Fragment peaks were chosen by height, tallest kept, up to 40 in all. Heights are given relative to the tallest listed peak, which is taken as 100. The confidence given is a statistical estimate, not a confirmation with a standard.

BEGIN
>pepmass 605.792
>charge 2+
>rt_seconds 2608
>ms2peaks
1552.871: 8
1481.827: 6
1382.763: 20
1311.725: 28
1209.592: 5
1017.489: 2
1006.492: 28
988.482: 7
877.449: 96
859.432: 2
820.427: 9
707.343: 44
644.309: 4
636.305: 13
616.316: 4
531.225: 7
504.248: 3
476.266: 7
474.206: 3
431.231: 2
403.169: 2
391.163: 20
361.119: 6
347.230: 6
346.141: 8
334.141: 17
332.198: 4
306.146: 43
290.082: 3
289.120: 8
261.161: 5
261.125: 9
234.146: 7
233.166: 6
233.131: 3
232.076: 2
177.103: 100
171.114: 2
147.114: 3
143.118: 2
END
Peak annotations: 147.114 y1, 234.146 y2, 347.230 y3, 636.305 y5, 707.343 y6, 820.427 y7, 877.449 y8, 1006.492 y9, 334.141 b2, 391.163 b3, 504.248 b4, 859.432 y8-18, 988.482 y9-18, 177.103 a1, 306.146 a2, 143.118 internal GI-28, 171.114 internal GI, 232.076 internal AC[Carbamidomethyl], 290.082 internal C[Carbamidomethyl]E, 361.119 internal AC[Carbamidomethyl]E, 403.169 internal C[Carbamidomethyl]EI, 474.206 internal IAC[Carbamidomethyl]E
Top hit: [Carbamidomethyl]-FEGIAC[Carbamidomethyl]EISK, probability 80%; or another sequence or form, probability 20%
Measured neutral mass: 1209.569 Da

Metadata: The sample analysed here came from Homo sapiens. Recorded for this sample: material: laser-microdissected glomeruli (FFPE kidney biopsy); clinical group: dense deposit disease. Peptides were produced with trypsin as the protease.